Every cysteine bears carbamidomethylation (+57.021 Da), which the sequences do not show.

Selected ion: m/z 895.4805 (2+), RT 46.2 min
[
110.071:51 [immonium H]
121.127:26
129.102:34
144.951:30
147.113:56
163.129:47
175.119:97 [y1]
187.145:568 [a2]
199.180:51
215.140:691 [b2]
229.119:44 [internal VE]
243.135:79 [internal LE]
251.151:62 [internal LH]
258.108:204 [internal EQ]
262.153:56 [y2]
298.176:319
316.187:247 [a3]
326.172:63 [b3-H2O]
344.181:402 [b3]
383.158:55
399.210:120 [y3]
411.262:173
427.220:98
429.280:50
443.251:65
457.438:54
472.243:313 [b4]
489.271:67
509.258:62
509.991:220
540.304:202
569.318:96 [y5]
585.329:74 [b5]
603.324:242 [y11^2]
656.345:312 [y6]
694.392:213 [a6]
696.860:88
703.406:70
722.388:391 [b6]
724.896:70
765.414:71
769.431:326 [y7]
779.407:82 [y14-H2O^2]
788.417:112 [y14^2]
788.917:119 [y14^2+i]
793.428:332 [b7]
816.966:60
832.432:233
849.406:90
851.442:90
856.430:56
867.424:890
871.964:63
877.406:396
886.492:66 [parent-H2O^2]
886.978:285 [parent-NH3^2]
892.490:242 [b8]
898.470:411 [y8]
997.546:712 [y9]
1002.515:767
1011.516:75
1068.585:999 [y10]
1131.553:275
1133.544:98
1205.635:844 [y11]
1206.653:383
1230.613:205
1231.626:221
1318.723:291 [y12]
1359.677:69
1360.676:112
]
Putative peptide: TLEQLHAVEISAVHSR (very high, 99%)
Formula: C77H128N24O25
Calculated monoisotopic mass: 1788.9482 Da
Explained intensity: 60%
Protein: Tudor-interacting repair regulator protein (NUDT16L1, Q9BRJ7)
Protein's organism: Homo sapiens
Stretches of unproven order: T1-L2, A12-V13

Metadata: Organism of origin: Homo sapiens. The method of fragmentation was HCD.